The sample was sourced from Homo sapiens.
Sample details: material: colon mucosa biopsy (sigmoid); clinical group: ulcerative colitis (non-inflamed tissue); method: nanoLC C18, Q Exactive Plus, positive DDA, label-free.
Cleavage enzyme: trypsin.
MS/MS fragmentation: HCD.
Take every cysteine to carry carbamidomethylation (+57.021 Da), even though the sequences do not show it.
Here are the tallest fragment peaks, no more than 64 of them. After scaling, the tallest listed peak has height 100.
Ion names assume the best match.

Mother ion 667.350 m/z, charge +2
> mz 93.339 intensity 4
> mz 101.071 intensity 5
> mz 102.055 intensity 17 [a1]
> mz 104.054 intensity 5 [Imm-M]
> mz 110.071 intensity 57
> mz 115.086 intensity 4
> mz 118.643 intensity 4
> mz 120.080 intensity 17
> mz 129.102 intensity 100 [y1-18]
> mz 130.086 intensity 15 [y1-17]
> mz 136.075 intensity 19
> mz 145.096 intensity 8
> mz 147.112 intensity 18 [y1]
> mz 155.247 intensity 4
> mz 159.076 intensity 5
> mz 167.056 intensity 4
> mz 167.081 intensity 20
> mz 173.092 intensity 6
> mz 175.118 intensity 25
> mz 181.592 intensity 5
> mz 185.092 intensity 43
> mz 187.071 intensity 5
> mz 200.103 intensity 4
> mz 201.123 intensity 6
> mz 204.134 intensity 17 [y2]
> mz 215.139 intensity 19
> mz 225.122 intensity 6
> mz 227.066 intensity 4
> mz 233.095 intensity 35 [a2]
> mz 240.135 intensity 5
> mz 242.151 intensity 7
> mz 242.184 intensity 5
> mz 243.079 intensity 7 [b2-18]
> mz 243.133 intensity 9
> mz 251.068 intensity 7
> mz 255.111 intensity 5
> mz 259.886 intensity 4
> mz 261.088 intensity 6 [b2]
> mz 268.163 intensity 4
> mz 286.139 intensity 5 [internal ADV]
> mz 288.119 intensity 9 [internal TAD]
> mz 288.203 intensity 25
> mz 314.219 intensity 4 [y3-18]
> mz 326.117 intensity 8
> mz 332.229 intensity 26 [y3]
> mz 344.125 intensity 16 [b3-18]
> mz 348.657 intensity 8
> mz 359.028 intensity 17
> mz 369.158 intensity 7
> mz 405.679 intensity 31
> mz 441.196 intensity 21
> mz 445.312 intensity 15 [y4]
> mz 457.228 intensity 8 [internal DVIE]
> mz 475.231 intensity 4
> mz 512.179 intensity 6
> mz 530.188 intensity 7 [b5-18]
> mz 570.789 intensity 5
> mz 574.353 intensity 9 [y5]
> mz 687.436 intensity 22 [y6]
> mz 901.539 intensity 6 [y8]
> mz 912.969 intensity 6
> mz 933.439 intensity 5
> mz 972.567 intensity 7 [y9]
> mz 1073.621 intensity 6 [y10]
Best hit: EMTADVIELKGK (prob. 0.90)
Mods: none | Formula: C57H100N14O20S | Bonds covered: 9 of 11 | Protein's organism: Homo sapiens | Order not fixed by the main ion series: E1-M2, D5-V6